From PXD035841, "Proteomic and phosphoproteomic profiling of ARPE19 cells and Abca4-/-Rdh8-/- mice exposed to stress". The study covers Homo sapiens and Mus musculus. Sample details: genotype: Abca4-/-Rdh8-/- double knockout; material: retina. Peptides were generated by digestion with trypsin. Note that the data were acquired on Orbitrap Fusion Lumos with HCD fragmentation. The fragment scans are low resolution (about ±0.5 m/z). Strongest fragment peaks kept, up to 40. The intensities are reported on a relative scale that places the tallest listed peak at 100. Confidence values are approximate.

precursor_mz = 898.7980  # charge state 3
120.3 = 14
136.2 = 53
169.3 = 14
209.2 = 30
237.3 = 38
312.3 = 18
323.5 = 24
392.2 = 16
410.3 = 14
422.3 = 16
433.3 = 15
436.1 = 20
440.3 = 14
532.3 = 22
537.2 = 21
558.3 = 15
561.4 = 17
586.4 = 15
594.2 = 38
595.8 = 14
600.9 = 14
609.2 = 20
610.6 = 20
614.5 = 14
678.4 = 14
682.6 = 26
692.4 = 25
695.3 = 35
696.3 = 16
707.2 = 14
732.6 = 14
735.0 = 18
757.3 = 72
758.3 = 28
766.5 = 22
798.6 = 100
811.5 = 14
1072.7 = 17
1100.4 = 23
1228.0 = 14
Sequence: HVPVVYVDYPGPASLTQIYGTFNR at M+1
Est. probability: 80%
Competing matches: HVPVVYVDYPGPASLTQ(deam)IYGTFNR, 5%
Marked peaks, taking the likeliest candidate: [(757.3, "y6"), (136.2, "immonium Y"), (237.3, "b2"), (594.2, "y5"), (695.3, "b6"), (209.2, "a2"), (758.3, "y6 M+1"), (766.5, "a7"), (532.3, "b5"), (537.2, "y4"), (436.1, "y3"), (1072.7, "b9 or y19-H2O++"), (696.3, "b6 M+1"), (433.3, "b4"), (811.5, "y15++"), (120.3, "immonium F")]